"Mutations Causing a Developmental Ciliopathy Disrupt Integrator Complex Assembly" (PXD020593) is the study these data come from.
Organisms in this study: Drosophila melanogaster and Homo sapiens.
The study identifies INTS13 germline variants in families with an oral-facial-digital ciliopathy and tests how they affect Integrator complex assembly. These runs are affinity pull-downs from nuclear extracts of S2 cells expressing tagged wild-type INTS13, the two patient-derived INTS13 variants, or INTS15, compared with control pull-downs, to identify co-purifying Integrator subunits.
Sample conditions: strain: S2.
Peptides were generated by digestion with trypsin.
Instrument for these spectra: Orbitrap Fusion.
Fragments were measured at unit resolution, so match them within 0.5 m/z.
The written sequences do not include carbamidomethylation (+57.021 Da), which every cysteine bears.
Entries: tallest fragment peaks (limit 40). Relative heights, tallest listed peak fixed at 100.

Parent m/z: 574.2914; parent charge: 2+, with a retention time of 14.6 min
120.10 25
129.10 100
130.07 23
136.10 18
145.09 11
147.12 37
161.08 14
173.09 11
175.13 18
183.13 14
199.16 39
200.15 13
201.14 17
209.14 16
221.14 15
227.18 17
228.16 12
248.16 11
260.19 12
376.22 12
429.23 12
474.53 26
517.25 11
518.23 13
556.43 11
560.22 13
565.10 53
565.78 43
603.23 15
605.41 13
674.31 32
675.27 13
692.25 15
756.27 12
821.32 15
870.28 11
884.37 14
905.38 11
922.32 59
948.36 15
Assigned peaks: 120.10 imm(F); 129.10 y(1)-H2O; 147.12 y(1); 209.14 b(2)-NH3; 260.19 y(2); 565.10 p-H2O^2+; 603.23 y(5); 674.31 y(6); 675.27 y(6) isotope; 756.27 b(7)-H2O; 821.32 y(7); 870.28 b(8)-H2O; 905.38 y(8)-NH3; 922.32 y(8)
Interpretation: QPTFANDNIK (secure)
Mods: none | Precursor error: +1.1 ppm | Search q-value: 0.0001 | Order taken from the database: Q1-P2, N6-N8